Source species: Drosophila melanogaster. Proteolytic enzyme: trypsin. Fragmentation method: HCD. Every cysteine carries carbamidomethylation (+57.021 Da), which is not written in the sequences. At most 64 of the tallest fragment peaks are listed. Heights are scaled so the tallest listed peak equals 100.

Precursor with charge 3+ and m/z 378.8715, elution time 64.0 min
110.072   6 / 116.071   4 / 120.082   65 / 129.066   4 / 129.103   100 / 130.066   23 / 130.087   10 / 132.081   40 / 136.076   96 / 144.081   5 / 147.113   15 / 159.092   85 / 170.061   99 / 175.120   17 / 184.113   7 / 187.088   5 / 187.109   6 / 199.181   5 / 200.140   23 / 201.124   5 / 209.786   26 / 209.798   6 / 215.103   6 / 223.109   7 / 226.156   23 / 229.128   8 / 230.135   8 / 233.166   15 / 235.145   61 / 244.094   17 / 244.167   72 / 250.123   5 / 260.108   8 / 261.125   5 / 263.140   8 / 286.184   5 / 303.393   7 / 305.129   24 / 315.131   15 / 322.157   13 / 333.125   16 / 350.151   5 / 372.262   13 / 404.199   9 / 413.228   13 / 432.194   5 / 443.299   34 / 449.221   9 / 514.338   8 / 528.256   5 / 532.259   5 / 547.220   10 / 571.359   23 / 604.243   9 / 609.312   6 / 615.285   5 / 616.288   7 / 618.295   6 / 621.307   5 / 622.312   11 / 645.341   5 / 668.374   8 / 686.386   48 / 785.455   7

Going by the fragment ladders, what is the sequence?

Since the precursor at m/z 378.8715 has charge 3+, its neutral mass is 1133.593 Da.

y ions in order from the C-terminus, measured from water plus a proton (19.018):
y1 147.113: +128.095 = K
y2 244.167: +97.054 = P
y3 372.262: +128.095 = K
y4 443.299: +71.037 = A
y5 514.338: +71.039 = A
y6 571.359: +57.021 = G
y7 686.386: +115.027 = D
y8 785.455: +99.069 = V
From: last y ion; to: whole peptide (MH+); difference: 349.14 = perhaps W + Y (order unknown)

b ions: N-terminus first, starting mass one proton (1.007):
b2 350.151: +349.144 = perhaps W + Y (order unknown)
b3 449.221: +99.070 = V

Result: [349.144]VDGAAKPK, incomplete where a mass is shown.

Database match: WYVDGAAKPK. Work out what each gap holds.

349.144 = WY (calculated 349.143)
The whole peptide comes to 1133.587 Da, against 1133.593 measured.

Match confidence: 0.99
Peak assignments:
129.10,y1-H2O
136.08,Y immonium
159.09,W immonium
244.17,y2
686.39,y7
443.30,y4
226.16,y2-H2O
571.36,y6
244.09,int. DGA
315.13,int. DGAA
147.11,y1
372.26,y3
322.16,a2
130.09,y1-NH3
449.22,b3
514.34,y5
668.37,y7-H2O
785.46,y8
350.15,b2
286.18,y6++